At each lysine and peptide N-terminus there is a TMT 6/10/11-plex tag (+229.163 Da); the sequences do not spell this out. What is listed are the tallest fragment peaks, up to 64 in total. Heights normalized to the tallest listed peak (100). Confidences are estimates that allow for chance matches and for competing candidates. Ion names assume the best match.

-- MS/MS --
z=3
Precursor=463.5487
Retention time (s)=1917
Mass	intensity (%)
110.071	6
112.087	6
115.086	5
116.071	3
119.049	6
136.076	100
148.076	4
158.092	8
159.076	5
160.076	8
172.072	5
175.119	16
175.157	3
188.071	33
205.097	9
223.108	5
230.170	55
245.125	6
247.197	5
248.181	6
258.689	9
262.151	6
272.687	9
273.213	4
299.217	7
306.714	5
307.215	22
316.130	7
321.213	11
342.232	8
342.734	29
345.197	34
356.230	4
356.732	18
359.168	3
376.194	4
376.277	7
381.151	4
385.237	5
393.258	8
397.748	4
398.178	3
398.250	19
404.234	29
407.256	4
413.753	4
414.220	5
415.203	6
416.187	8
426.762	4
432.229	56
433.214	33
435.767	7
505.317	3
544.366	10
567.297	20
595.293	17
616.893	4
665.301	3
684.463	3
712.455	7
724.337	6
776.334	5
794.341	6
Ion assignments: 175.119 -> y1+ +R; 262.151 -> y2+ +S; 376.194 -> y3+ +N; 433.214 -> y4+ +G; 665.301 -> y6+ +S[Dehydrated]Y; 794.341 -> y7+ +E; 345.197 -> b1+ +D; 432.229 -> b2+ +S; 595.293 -> b3+ +Y; 724.337 -> b4+ +E; 158.092 -> y1-NH3+; 245.125 -> y2-NH3+; 359.168 -> y3-NH3+; 415.203 -> y4-H2O+; 416.187 -> y4-NH3+; 776.334 -> y7-H2O+; 414.220 -> b2-H2O+; 404.234 -> a2+; 567.297 -> a3+; 172.072 -> internal GN; 112.087 -> R-NH3 immonium; 136.076 -> Y immonium; 230.170 -> whole tag
Putative IDs:
* DSYES[Dehydrated]YGNSR, probability 85%
* something unlisted, probability 15%
Chemical formula: C56[13C]4H86N15[15N]O22; Precursor error: +2.6 ppm; Explained intensity: 57%; Backbone bonds with an ion: 8 of 9; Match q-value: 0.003; Observed mass: 1387.624 Da; Order not fixed by the main ion series: S5-Y6

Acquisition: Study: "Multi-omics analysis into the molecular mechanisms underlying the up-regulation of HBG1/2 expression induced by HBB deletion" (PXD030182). The sample derives from Homo sapiens. Experimental condition: strain: HUDEP2; material: cells; mixed conditions: wild type and HBB knockout. Protein cleavage by trypsin. Measured on LTQ Orbitrap (HCD).